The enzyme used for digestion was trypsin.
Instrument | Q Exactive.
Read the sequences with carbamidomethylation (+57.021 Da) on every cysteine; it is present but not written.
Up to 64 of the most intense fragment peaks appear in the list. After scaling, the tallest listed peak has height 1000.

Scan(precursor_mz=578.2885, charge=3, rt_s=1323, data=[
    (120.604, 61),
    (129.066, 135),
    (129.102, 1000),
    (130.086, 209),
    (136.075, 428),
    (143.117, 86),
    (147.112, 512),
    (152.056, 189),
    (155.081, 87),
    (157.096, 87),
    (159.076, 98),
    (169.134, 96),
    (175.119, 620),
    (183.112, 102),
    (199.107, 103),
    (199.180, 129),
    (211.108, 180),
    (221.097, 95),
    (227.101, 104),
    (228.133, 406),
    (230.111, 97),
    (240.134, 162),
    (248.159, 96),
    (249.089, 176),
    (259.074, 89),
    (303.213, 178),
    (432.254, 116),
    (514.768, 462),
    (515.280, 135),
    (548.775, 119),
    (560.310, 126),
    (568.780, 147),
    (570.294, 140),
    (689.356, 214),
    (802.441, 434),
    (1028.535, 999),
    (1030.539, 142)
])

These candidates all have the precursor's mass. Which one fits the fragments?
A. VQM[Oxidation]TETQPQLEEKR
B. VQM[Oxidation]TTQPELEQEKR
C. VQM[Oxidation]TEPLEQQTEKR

Answer: B
Series b and y, matched ions: 5 for A, 9 for B and 4 for C.

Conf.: 99%
Peak annotations: y1 175.119, PE-CO internal 199.107, b2-NH3 211.108, M[Oxidation]T-CO internal 221.097, PE internal 227.101, b2 228.133, TQ internal 230.111, M[Oxidation]T internal 249.089, y2 303.213, y3 432.254, y8++ 514.768, y4 560.310, y9-NH3++ 570.294, y5 689.356, y6 802.441, y8 1028.535